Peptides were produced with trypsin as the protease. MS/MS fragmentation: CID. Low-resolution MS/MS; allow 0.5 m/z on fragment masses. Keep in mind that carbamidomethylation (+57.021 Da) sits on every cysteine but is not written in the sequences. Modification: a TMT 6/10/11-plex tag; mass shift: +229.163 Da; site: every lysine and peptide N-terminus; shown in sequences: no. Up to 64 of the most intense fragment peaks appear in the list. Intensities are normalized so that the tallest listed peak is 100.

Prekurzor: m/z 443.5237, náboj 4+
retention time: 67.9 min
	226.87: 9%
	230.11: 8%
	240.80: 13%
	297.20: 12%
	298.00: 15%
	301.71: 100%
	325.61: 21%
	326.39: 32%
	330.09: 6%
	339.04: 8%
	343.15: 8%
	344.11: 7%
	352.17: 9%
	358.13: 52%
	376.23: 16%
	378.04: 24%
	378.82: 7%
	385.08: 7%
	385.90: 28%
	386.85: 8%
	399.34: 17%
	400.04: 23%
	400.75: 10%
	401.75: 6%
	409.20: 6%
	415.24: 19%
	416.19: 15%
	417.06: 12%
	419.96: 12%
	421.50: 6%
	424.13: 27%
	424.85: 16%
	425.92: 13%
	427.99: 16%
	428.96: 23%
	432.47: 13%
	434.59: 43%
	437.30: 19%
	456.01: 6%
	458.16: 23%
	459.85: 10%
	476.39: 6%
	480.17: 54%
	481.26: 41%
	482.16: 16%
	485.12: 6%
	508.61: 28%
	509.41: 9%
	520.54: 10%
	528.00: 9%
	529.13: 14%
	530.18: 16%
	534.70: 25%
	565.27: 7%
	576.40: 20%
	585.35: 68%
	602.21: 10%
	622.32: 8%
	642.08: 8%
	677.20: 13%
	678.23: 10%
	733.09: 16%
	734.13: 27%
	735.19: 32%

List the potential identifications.
GAAVNLTLVTPEK (0.99)

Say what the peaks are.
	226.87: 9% ?
	230.11: 8% ?
	240.80: 13% ?
	297.20: 12% ?
	298.00: 15% ?
	301.71: 100% y3++
	325.61: 21% ?
	326.39: 32% ?
	330.09: 6% a2
	339.04: 8% ?
	343.15: 8% ?
	344.11: 7% ?
	352.17: 9% ?
	358.13: 52% b2
	376.23: 16% y1
	378.04: 24% ?
	378.82: 7% ?
	385.08: 7% ?
	385.90: 28% ?
	386.85: 8% ?
	399.34: 17% ?
	400.04: 23% ?
	400.75: 10% ?
	401.75: 6% ?
	409.20: 6% ?
	415.24: 19% ?
	416.19: 15% ?
	417.06: 12% ?
	419.96: 12% ?
	421.50: 6% ?
	424.13: 27% ?
	424.85: 16% ?
	425.92: 13% ?
	427.99: 16% ?
	428.96: 23% b7++
	432.47: 13% ?
	434.59: 43% ?
	437.30: 19% ?
	456.01: 6% ?
	458.16: 23% ?
	459.85: 10% ?
	476.39: 6% b8-H2O++
	480.17: 54% ?
	481.26: 41% ?
	482.16: 16% ?
	485.12: 6% ?
	508.61: 28% ?
	509.41: 9% ?
	520.54: 10% ?
	528.00: 9% ?
	529.13: 14% ?
	530.18: 16% ?
	534.70: 25% ?
	565.27: 7% y8++
	576.40: 20% ?
	585.35: 68% b10++
	602.21: 10% y3
	622.32: 8% y9++
	642.08: 8% ?
	677.20: 13% ?
	678.23: 10% ?
	733.09: 16% ?
	734.13: 27% ?
	735.19: 32% ?

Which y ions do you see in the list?
y1, y3, y8 and y9.

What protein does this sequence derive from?
Mitochondrial glutamate carrier 1 (Slc25a22, Q9D6M3), residues 68 to 80 (other genes whose proteins hold it: 1).

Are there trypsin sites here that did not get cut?
No missed cleavages.